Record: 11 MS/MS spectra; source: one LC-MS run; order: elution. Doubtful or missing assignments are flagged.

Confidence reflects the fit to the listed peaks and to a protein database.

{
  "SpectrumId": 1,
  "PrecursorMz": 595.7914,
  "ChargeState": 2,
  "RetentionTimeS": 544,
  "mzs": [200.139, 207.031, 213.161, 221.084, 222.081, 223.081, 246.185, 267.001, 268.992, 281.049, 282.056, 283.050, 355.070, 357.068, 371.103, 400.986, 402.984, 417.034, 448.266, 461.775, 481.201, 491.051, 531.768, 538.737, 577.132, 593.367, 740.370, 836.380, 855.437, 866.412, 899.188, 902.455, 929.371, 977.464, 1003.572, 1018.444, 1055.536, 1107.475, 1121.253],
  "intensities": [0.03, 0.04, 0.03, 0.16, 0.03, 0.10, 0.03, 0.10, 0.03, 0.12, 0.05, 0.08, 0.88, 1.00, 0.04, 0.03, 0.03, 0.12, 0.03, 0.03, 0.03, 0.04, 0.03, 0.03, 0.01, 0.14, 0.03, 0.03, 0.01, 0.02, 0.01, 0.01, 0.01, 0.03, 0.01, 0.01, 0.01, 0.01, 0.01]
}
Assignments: 448.266 [y4], 740.370 [y6]
Peptide call: SYTVYEMGLK (50%); else other (50%)

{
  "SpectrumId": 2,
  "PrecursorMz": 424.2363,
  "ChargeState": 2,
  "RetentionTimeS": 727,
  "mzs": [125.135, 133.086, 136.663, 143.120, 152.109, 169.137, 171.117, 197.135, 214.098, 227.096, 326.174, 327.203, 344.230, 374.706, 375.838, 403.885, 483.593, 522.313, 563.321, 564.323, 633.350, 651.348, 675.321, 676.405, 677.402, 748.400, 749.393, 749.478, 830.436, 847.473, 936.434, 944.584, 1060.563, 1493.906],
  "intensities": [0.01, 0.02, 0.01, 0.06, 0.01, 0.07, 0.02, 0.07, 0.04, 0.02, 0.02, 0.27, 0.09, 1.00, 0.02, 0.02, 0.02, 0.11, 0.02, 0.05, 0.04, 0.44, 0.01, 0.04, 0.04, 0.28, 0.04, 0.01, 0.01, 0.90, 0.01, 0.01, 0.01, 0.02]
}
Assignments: 522.313 [y4], 651.348 [y5], 748.400 [y6], 374.706 [y6^2], 326.174 [b3], 633.350 [y5-H2O], 169.137 [a2], 847.473 [precursor]
Peptide call: VPEAYLR (60%); else other (40%)

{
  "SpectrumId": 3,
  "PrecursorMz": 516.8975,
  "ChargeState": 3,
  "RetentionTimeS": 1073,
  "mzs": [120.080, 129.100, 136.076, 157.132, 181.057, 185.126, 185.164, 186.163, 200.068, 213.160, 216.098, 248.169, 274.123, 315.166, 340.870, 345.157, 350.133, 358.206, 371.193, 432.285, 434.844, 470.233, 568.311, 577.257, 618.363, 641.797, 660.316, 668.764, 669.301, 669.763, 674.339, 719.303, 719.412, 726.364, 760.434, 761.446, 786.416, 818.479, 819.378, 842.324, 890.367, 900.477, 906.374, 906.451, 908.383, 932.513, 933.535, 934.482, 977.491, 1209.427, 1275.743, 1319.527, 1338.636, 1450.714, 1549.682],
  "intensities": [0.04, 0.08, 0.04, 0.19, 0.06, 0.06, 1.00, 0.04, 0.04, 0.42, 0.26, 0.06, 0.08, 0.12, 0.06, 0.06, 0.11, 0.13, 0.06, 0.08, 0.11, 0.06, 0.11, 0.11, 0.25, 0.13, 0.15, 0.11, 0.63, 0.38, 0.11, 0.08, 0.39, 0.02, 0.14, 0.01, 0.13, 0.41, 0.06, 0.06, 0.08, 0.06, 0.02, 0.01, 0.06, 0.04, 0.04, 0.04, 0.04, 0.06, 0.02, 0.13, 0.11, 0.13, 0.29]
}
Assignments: no ion series assigned
Peptide call: no confident match

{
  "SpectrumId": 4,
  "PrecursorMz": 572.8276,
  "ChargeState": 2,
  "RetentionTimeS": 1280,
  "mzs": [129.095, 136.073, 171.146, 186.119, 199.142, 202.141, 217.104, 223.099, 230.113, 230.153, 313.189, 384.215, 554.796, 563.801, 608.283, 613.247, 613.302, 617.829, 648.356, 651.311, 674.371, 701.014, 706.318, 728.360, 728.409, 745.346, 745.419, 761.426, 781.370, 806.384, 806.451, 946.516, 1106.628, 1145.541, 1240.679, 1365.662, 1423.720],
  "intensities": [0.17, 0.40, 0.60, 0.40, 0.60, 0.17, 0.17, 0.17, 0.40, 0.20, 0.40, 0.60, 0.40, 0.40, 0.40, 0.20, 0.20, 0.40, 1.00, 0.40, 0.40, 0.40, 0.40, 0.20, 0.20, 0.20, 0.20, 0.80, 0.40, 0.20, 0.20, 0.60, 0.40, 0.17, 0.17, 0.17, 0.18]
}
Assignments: 648.356 [y5], 761.426 [y6], 946.516 [y8], 199.142 [b2], 313.189 [b3], 171.146 [a2]
Peptide call: VVNALISC(cam)IR (60%); else other (40%)

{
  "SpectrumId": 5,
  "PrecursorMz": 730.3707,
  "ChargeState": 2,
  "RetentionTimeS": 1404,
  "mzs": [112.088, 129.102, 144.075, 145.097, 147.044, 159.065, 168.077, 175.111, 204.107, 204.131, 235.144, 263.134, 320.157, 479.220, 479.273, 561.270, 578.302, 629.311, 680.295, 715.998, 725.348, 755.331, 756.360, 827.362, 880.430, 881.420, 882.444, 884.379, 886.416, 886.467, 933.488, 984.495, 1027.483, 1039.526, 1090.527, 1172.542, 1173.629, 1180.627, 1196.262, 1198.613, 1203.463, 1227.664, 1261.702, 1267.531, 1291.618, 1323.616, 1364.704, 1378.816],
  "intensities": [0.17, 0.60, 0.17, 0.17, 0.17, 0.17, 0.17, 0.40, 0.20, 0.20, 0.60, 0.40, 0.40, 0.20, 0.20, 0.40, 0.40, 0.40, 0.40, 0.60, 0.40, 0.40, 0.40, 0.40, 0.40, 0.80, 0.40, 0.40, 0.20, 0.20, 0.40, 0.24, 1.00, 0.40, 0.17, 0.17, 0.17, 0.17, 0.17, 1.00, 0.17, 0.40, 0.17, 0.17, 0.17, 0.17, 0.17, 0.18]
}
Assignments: 578.302 [y4], 880.430 [y7], 1027.483 [y8], 263.134 [b2], 320.157 [b3], 882.444 [b8], 561.270 [y4-NH3], 235.144 [a2], 112.088 [imm R-NH3]
Peptide call: YVGIFSQSQQFR (70%); else other (30%)

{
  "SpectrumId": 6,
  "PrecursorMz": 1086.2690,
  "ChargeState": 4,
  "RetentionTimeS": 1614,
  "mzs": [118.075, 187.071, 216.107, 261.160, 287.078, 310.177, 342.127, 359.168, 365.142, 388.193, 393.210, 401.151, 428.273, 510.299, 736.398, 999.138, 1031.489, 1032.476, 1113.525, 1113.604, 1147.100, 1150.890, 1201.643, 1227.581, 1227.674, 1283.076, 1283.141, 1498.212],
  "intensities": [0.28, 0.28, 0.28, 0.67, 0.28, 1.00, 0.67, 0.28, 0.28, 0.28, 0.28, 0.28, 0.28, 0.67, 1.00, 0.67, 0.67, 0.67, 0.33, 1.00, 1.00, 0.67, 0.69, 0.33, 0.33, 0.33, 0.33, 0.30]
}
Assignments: no ion series assigned
Peptide call: unknown

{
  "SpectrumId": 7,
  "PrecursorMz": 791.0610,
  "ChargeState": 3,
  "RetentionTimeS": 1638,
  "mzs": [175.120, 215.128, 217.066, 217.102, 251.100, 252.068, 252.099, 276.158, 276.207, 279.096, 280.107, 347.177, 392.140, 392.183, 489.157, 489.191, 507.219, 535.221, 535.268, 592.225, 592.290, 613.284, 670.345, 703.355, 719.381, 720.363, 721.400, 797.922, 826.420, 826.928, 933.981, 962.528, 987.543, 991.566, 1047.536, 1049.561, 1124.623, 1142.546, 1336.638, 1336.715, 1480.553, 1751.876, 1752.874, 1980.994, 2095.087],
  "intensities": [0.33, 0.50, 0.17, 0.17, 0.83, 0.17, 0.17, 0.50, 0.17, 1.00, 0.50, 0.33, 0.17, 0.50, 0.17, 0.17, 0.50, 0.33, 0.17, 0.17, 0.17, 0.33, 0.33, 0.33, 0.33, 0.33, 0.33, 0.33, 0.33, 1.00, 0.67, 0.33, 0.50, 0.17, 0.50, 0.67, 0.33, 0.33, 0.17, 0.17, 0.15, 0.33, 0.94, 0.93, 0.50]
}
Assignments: 175.120 [y1], 719.381 [y7], 1751.876 [y17], 279.096 [b2], 392.183 [b3], 507.219 [b4], 489.191 [b4-H2O], 251.100 [a2]
Peptide call: DYLDLTGENVQHGPLPAGFTAR (85%); else other (15%)
Modified residues: none
Precursor error: +0.3 ppm
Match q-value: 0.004
Order taken from the database: D1-Y2, T6-L15, P16-A21

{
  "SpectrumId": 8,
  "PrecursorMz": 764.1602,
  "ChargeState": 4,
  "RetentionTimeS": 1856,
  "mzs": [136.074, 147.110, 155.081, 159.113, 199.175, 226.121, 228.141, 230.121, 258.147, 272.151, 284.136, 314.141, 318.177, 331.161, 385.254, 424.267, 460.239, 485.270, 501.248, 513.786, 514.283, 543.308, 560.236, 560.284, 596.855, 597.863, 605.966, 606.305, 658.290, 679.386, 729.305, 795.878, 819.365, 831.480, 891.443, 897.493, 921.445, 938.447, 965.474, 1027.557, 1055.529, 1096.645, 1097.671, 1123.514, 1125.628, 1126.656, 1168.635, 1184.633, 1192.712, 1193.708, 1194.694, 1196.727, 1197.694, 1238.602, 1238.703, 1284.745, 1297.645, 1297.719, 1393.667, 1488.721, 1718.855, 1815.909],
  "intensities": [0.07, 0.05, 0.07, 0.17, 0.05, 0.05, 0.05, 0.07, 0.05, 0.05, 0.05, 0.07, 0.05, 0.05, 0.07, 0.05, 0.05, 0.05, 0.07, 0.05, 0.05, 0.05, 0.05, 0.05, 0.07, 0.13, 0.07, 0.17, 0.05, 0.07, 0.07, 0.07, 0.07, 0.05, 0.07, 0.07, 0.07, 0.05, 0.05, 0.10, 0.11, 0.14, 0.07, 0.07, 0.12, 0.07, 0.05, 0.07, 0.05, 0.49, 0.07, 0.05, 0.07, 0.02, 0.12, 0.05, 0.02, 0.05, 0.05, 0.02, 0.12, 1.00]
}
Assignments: 1055.529 [y8], 1718.855 [y15], 1815.909 [y16], 605.966 [y16^3], 258.147 [b3], 513.786 [b10^2], 1125.628 [b11], 1238.703 [b12], 159.113 [a2], 226.121 [internal PGA], 485.270 [internal LKDQ], 501.248 [internal PGAGAF], 136.074 [imm Y], 514.283 [b10^2+i]
Peptide call: SVANVLKDQAVIPGAGAFFLGC(cam)HHYLLR (60%); else other (40%)

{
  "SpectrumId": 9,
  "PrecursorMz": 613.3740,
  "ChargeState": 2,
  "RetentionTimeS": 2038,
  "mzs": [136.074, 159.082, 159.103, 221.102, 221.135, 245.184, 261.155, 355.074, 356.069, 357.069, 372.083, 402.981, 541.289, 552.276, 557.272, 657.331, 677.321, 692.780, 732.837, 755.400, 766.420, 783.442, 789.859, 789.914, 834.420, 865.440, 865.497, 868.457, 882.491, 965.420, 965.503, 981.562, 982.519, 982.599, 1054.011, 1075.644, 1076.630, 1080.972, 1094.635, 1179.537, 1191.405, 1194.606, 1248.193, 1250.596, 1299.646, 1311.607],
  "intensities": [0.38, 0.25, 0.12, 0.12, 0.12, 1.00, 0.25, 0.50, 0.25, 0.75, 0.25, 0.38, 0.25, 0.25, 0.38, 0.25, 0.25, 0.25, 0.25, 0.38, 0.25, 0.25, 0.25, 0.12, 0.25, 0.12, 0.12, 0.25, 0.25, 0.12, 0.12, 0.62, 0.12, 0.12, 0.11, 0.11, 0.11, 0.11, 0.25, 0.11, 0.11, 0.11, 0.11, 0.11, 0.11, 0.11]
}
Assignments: no ion series assigned
Peptide call: unassigned

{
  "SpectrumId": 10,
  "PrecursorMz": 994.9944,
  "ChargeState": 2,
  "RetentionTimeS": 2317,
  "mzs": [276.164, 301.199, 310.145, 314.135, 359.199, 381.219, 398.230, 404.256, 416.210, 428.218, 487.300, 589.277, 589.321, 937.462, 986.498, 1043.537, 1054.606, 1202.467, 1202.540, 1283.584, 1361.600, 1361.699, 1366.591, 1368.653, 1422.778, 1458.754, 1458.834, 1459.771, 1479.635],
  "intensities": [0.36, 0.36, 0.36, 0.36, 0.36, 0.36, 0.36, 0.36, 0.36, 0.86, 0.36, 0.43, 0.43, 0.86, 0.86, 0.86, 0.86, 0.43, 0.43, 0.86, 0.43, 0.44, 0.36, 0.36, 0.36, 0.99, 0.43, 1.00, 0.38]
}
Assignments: no ion series assigned
Peptide call: no confident match

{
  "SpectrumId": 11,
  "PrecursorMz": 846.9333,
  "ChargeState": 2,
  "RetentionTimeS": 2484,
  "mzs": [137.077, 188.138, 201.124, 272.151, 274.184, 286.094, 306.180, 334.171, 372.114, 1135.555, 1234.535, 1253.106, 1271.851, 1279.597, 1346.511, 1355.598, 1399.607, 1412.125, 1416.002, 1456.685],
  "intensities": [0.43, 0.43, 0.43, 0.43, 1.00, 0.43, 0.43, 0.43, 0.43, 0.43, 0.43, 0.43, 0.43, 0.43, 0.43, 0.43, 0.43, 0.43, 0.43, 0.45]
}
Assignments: no ion series assigned
Peptide call: not identified

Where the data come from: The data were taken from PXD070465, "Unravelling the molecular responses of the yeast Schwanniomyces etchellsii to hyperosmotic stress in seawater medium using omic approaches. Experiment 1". Cells lysed, protein cleaned on 1D SDS-PAGE gel, trypsin digestion; nanoLC C18, 45 min gradient, TripleTOF 6600plus in SWATH mode, spectral library from gel slices. Digestion was done with trypsin. Recorded on TripleTOF 6600+.